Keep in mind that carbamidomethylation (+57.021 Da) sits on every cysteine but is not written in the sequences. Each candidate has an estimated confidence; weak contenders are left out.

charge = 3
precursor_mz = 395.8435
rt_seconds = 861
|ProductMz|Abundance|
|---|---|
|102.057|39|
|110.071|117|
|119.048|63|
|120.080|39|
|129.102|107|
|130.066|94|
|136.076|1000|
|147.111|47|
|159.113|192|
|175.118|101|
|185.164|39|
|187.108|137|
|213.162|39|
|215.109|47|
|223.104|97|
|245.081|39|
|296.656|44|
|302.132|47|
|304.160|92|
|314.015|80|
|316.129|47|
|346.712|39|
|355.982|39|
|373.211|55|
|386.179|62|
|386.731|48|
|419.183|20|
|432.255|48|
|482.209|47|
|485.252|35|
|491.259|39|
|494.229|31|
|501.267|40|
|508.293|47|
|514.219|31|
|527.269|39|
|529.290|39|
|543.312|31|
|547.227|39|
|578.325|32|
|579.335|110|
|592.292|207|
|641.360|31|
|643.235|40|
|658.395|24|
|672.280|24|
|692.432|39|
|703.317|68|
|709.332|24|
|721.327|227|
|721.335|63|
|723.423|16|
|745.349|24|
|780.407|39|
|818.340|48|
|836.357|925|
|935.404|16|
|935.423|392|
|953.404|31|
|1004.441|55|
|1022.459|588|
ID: YSVDECKER - 0.99
Formula: C48H76N14O19S
Backbone bonds with an ion: 8 of 8
Precursor neutral mass: 1184.509 Da
Order not fixed by the main ion series: none
Interpreted peaks:
y(1)+	175.118
y(2)+	304.160
y(3)+	432.255
y(4)+	592.292
y(5)+	721.327
y(6)+	836.357
y(7)+	935.423
y(8)+	1022.459
y(5)-H2O+	703.317
y(6)-H2O+	818.340
y(8)-H2O+	1004.441
a(2)+	223.104
internal-SV-CO	159.113
internal-SV	187.108
internal-SVD	302.132
immonium Y	136.076

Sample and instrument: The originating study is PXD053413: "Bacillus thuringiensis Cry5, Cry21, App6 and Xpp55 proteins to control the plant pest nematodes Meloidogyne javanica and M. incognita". Source species: Bacillus thuringiensis. The study tested the toxicity of Bacillus thuringiensis crystal proteins (Cry5, Cry21, App6, Xpp55) against the root-knot nematodes Meloidogyne javanica and M. incognita, in vitro and in planta with wild Bt strains. A single proteomic run was acquired, probably to identify the crystal proteins of a Bt strain. Digest: trypsin. What were the spectra measured on? TripleTOF 6600.